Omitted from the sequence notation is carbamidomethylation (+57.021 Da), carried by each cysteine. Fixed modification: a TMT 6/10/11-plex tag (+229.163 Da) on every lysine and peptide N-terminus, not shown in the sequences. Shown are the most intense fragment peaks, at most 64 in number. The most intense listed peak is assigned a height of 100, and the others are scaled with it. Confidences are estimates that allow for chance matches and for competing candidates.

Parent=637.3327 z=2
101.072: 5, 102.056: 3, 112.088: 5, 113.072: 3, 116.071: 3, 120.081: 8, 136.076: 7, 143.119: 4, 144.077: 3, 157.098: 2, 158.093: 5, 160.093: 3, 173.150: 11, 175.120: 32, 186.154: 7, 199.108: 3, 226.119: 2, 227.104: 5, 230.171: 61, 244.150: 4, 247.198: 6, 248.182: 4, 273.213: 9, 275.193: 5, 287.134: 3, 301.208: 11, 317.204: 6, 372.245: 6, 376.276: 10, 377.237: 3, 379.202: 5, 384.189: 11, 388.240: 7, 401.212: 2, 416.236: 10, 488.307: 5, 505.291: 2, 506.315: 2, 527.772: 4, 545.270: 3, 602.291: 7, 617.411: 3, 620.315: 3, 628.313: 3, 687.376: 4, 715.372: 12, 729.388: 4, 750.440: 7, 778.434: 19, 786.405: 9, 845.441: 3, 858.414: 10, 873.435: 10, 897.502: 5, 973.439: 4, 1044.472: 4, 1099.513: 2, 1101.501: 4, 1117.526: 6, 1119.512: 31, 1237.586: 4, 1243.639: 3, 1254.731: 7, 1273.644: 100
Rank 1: ADEGLASPER
Probability: 99%
Theoretical neutral mass: 1272.6513 Da; Error: -0.3 ppm; Bonds covered: 8 of 9; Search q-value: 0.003; Protein match: NAD-glutamate dehydrogenase (gudB, Q0KBX7); Taxon: Cupriavidus necator; Neutral mass: 1272.651 Da; Order not shown by the fragments: P8-E9
Peak identities:
101.072: 5 (?), 102.056: 3 (?), 112.088: 5 (?), 113.072: 3 (?), 116.071: 3 (?), 120.081: 8 (?), 136.076: 7 (?), 143.119: 4 (?), 144.077: 3 (?), 157.098: 2 (?), 158.093: 5 (y1-NH3), 160.093: 3 (?), 173.150: 11 (?), 175.120: 32 (y1), 186.154: 7 (?), 199.108: 3 (?), 226.119: 2 (?), 227.104: 5 (?), 230.171: 61 (?), 244.150: 4 (?), 247.198: 6 (?), 248.182: 4 (?), 273.213: 9 (a1), 275.193: 5 (?), 287.134: 3 (y2-NH3), 301.208: 11 (b1), 317.204: 6 (?), 372.245: 6 (?), 376.276: 10 (?), 377.237: 3 (?), 379.202: 5 (?), 384.189: 11 (y3-NH3), 388.240: 7 (a2), 401.212: 2 (y3), 416.236: 10 (b2), 488.307: 5 (?), 505.291: 2 (?), 506.315: 2 (?), 527.772: 4 (?), 545.270: 3 (b3), 602.291: 7 (b4), 617.411: 3 (?), 620.315: 3 (?), 628.313: 3 (precursor-H2O++), 687.376: 4 (?), 715.372: 12 (b5), 729.388: 4 (y7), 750.440: 7 (?), 778.434: 19 (?), 786.405: 9 (b6), 845.441: 3 (?), 858.414: 10 (y8), 873.435: 10 (b7), 897.502: 5 (?), 973.439: 4 (y9), 1044.472: 4 (?), 1099.513: 2 (?), 1101.501: 4 (?), 1117.526: 6 (?), 1119.512: 31 (?), 1237.586: 4 (?), 1243.639: 3 (?), 1254.731: 7 (?), 1273.644: 100 (precursor)

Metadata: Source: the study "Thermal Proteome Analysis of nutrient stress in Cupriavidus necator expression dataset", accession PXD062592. Sample organism: Cupriavidus necator H16. Proteolytic enzyme: trypsin. Measured on Q Exactive. Fragments with a clear isotope pattern were recalculated as singly charged ions.